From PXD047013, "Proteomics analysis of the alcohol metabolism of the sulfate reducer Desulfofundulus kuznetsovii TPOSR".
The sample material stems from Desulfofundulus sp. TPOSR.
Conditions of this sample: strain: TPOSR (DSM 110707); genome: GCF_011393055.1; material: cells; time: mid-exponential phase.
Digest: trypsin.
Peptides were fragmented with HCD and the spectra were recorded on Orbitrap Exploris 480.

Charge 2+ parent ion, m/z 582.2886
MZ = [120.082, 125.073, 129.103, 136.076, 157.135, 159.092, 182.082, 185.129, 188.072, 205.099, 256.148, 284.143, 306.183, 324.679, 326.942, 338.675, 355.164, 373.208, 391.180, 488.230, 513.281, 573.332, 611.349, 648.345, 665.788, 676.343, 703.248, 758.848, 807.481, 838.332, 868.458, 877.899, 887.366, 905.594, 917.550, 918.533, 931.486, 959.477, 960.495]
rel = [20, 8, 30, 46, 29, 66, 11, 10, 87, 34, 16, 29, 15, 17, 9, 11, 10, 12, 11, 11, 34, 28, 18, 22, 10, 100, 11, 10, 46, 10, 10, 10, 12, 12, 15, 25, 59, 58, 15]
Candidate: LRNEYPWW
Assignment confidence: 0.90
Modified residues: none; Monoisotopic mass: 1162.5560 Da; Matched intensity: 46%; Bonds covered: 4 of 7; Protein: Membrane associated serine protease, rhomboid family (SAMN02745219_02325, A0A1M6IHL1); Residues whose order the peaks leave open: L1-E4
Assignments: [(136.08, "imm Y"), (159.09, "imm W"), (205.10, "y1"), (338.68, "b5 2+"), (391.18, "y2"), (488.23, "y3"), (513.28, "b4"), (648.35, "a5"), (676.34, "b5"), (931.49, "a7"), (959.48, "b7")]